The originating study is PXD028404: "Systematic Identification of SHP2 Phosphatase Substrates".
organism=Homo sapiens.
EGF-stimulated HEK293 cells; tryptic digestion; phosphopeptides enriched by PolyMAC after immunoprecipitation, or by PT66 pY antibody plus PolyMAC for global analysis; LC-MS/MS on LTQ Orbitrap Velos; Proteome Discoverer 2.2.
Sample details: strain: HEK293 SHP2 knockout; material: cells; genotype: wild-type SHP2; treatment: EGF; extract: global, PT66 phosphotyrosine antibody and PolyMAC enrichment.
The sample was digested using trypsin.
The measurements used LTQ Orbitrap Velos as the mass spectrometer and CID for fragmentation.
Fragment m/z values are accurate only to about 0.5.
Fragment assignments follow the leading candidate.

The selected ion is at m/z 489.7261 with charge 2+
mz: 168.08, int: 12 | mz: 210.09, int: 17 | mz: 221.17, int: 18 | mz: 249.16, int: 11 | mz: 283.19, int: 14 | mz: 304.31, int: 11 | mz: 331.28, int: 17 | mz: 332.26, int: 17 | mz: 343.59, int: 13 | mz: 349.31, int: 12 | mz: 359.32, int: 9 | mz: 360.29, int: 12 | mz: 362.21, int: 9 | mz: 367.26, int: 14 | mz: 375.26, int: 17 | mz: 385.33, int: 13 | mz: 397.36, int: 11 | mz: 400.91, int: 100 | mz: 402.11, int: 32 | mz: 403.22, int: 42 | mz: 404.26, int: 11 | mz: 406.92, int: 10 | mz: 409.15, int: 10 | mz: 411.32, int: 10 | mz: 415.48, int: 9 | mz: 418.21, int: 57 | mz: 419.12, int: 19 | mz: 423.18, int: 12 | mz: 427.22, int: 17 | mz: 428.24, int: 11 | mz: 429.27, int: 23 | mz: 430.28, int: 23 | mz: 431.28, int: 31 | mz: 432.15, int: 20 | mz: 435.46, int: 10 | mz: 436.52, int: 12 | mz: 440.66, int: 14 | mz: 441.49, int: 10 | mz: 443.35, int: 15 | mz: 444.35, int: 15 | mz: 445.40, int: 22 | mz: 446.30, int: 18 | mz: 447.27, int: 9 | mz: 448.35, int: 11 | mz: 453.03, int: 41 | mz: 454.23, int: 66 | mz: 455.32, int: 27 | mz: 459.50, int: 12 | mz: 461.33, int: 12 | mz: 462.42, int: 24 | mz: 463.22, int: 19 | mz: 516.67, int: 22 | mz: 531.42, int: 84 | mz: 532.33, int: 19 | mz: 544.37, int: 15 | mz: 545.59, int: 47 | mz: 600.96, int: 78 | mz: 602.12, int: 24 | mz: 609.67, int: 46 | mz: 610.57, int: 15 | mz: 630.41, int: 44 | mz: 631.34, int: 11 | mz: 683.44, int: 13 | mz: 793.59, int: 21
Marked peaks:
418.21	y2+ +Y(ph)R
531.42	y3+ +I
630.41	y4+ +V
793.59	y5+ +Y
349.31	b3+ +QGY
448.35	b4+ +V
168.08	b2-H2O+
331.28	b3-H2O+
544.37	b5-NH3+
419.12	y2+ iso1
532.33	y3+ iso1
631.34	y4+ iso1
Leading candidate: QGYVIY(ph)R - probable
Formula: C42H64N11O14P
Calculated mass: 977.4372 Da
Share of listed intensity explained: 22%
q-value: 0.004
Protein: Large ribosomal subunit protein eL15 (RPL15, P61313)
Position in protein: 57-63
Neutral mass: 977.438 Da